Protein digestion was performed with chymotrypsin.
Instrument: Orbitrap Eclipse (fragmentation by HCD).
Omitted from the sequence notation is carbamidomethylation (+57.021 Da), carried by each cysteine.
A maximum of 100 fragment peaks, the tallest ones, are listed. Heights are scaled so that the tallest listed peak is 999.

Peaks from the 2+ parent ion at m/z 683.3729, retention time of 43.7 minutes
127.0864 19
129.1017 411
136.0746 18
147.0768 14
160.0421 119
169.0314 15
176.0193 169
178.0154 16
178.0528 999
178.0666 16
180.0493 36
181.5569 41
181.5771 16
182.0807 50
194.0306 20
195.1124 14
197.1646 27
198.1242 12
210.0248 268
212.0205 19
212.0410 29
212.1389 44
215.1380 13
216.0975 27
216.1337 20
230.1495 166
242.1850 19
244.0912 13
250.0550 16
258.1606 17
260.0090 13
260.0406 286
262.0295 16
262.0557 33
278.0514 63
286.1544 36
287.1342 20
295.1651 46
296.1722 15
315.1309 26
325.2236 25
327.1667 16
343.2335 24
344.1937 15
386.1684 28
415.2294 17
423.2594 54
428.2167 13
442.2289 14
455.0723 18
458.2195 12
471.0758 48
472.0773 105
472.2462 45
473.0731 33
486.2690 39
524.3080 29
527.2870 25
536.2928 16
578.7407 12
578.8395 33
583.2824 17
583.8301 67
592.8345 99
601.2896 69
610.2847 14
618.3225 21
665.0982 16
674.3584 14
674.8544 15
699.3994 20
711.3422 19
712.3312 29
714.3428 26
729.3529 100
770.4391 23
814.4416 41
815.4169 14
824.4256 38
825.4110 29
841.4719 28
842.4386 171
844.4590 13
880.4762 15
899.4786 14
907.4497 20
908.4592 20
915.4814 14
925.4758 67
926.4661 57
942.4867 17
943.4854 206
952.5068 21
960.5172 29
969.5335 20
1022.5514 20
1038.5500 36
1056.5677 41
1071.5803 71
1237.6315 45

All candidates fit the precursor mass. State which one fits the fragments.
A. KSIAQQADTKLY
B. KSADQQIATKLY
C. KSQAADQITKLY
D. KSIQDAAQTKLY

Answer: C

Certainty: confident, 99%
Peak annotations: y1 182.0807 | y2 295.1651 | y3 423.2594 | y4 524.3080 | y7 880.4762 | y9 1022.5514 | y11 1237.6315 | b2 216.1337 | b3 344.1937 | b4 415.2294 | b5 486.2690 | b6 601.2896 | b7 729.3529 | b8 842.4386 | b9 943.4854 | b9++ 472.2462 | b10 1071.5803 | b10++ 536.2928 | b11++ 592.8345 | b2-H2O 198.1242 | b3-NH3 327.1667 | b6-H2O 583.2824 | b7-H2O 711.3422 | b7-NH3 712.3312 | b8-H2O 824.4256 | b8-NH3 825.4110 | b9-H2O 925.4758 | b9-NH3 926.4661 | b10-H2O++ 527.2870 | b11-H2O++ 583.8301 | a8 814.4416 | parent-NH3++ 674.8544 | internal-SQA 287.1342 | internal-ADQ 315.1309 | internal-ITK-H2O 325.2236 | internal-ITK 343.2335 | internal-QAAD 386.1684 | internal-ADQI 428.2167 | Y immonium 136.0746